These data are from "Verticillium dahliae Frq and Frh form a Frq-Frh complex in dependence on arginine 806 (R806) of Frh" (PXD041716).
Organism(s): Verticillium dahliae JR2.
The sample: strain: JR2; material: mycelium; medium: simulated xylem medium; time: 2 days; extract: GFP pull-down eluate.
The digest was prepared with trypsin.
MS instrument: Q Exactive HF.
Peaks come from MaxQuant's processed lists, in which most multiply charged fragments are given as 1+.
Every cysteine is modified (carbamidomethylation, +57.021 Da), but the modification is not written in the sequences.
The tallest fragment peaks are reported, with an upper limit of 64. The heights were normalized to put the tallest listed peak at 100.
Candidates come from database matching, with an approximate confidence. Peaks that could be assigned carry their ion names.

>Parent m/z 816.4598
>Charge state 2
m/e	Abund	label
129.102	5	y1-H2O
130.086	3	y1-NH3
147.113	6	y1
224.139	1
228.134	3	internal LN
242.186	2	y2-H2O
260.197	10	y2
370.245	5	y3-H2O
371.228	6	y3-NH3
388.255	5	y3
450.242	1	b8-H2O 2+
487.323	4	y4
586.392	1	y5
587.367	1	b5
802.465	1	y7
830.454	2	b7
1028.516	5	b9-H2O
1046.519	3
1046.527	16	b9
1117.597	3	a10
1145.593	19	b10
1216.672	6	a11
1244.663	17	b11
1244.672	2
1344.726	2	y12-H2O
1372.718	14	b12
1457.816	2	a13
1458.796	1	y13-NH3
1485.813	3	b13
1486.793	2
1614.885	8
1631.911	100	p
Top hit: RLGFLNESEVVQLK [0.99]
Error: +0.5 ppm
Matched intensity: 94%
Bond coverage: 7 of 13
Observed mass: 1630.905 Da